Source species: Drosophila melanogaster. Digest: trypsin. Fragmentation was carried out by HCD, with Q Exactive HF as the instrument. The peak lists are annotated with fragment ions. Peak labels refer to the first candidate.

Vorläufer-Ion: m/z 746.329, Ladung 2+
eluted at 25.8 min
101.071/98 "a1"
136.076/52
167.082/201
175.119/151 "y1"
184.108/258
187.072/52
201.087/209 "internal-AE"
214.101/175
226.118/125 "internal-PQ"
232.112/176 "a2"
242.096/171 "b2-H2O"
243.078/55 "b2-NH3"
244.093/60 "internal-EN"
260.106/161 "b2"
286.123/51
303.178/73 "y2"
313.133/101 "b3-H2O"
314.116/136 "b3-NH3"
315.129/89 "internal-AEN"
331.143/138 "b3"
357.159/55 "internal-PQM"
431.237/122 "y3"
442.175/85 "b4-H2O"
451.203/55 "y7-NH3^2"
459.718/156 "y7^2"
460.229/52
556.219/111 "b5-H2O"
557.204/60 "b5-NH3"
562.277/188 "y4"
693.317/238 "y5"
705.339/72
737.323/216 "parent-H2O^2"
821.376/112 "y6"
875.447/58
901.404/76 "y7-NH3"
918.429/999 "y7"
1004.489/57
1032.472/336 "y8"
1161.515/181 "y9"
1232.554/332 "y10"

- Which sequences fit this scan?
  1. QMAENPQMMQQR (prob. 0.99)

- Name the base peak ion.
  m/z 918.429 represents y7, namely the last 7 residues (PQMMQQR), charge 1+.

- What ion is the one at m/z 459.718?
  m/z 459.718 is labelled y7^2, which refers to the last 7 residues (PQMMQQR), charge 2+.